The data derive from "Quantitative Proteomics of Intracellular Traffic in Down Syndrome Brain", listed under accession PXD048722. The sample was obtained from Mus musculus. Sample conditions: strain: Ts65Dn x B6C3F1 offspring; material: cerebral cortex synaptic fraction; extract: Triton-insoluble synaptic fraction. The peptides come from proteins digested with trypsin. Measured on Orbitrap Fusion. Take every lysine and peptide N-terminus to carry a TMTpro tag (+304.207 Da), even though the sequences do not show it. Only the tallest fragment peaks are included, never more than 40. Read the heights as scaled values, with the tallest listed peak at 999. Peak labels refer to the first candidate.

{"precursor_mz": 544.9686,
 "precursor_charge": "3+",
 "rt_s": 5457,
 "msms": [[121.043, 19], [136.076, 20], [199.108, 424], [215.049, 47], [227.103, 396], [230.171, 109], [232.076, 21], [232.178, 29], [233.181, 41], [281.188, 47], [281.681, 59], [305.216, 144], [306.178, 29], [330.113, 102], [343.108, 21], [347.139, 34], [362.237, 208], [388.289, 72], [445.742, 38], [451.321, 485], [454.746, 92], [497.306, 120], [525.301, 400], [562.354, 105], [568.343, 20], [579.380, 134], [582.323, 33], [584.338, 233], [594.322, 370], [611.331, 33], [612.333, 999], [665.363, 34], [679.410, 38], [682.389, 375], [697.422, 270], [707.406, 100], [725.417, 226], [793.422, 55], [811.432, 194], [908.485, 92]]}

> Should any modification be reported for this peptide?
No modification to report.

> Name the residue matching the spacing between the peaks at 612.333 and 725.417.
The spacing comes out at 113.084. That corresponds to leucine or isoleucine (L/I), residue mass 113.084.

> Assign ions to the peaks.
y1 +K 451.321, y2 +Q 579.380, y3 +C 682.389, y4 +E 811.432, y5 +P 908.485, y5 2+ 454.746, b1 +G 362.237, b2 +Y 525.301, b3 +S 612.333, b4 +I 725.417, y2-NH3 562.354, y2-NH3 2+ 281.681, y3-NH3 665.363, y4-H2O 793.422, y5-H2O 2+ 445.742, b3-H2O 594.322, b4-H2O 707.406, a2 497.306, a3 584.338, a4 697.422, internal PE-CO 199.108, internal PE 227.103, internal CQ 232.076, internal PEC 330.113, immonium Y 136.076, intact tag 305.216

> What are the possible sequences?
GYSIPECQK, confident, 99%